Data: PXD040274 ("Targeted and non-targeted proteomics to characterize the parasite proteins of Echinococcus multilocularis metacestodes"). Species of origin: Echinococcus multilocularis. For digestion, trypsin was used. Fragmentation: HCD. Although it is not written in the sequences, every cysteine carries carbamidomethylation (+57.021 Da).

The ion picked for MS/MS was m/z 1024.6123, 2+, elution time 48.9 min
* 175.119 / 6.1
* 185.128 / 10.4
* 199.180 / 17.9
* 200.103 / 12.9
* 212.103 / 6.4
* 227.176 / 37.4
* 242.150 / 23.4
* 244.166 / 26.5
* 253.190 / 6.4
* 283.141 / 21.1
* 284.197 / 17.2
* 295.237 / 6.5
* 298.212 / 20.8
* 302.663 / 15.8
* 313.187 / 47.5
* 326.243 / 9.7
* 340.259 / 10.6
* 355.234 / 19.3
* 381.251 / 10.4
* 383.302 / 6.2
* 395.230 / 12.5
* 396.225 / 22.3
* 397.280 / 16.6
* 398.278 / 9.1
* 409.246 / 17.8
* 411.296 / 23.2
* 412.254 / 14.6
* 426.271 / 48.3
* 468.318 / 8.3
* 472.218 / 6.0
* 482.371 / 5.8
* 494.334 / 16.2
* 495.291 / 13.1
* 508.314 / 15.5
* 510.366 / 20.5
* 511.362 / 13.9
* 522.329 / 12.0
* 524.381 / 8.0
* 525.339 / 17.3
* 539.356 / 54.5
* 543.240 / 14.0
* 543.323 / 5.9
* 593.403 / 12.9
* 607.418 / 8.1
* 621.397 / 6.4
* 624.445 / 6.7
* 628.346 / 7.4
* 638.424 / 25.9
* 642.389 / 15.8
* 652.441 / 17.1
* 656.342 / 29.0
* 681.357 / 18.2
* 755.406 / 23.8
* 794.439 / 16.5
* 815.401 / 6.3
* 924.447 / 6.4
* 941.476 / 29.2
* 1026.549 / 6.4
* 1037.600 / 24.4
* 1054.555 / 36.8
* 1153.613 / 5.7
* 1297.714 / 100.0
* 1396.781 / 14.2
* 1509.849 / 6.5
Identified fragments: 244.17 is y2 +PK, 642.39 is y6, 1037.60 is y10, 1297.71 is y12 +PY, 1396.78 is y13 +V, 227.18 is b2 +LL, 340.26 is b3 +I, 468.32 is b4 +Q, 539.36 is b5 +A, 652.44 is b6 +L, 522.33 is b5-NH3, 199.18 is a2, 511.36 is a5, 624.45 is a6, 283.14 is int. PNA, 284.20 is int. ALV, 313.19 is int. IQA, 355.23 is int. LIQ, 381.25 is int. ALVP, 396.23 is int. PNAI, 412.25 is int. QALV, 426.27 is int. LIQA, 472.22 is int. PYPN, 495.29 is int. PNAIV, 656.34 is int. PYPNAI
Putative peptide: LLIQALVPYPNAIVGEIPK
ID confidence: 0.99
Modified residues: none
Molecular formula: C98H162N22O25
Monoisotopic mass: 2047.2081 Da
Error: +0.9 ppm
Matched intensity: 54%
Organism: Echinococcus multilocularis
Stretches of unproven order: P8-Y9, P10-I13, V14-I17, P18-K19